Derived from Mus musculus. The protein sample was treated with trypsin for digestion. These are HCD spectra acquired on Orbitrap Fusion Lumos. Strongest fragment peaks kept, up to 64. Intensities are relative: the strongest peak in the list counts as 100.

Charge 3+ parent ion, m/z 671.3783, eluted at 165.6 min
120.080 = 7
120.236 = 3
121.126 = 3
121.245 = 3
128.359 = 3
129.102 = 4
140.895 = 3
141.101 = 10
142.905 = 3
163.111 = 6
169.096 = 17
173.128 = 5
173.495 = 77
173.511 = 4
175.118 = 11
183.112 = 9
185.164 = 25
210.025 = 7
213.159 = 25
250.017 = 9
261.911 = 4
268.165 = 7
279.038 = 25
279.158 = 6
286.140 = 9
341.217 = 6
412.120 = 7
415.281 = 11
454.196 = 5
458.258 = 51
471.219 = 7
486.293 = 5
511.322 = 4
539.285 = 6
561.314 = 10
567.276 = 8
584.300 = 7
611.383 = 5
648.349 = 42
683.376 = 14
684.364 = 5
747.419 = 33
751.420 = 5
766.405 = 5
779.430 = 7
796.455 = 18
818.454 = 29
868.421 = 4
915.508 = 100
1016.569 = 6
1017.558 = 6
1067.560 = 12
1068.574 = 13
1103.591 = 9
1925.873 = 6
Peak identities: 175.118 is y1, 561.314 is y4, 648.349 is y5, 747.419 is y6, 818.454 is y7, 915.508 is y8, 458.258 is y8++, 1016.569 is y9, 1103.591 is y10, 751.420 is y14++, 213.159 is b2, 511.322 is b5, 683.376 is b7, 796.455 is b8, 779.430 is b8-NH3, 185.164 is a2, 141.101 is internal-PA-CO, 169.096 is internal-PA, 268.165 is internal-PAV, 286.140 is internal-N[+0.9840]GI
Peptide: LVIGQN[+0.9840]GILSTPAVSC[+57.0215]IIR (probable)
Modifications: deamidation on N6 and carbamidomethylation on C16
Elemental formula: C88H154N24O27S
Precursor error: -0.3 ppm
Backbone bonds with an ion: 12 of 18
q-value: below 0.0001
Protein: Phosphoglucomutase-1 (Pgm1, Q9D0F9)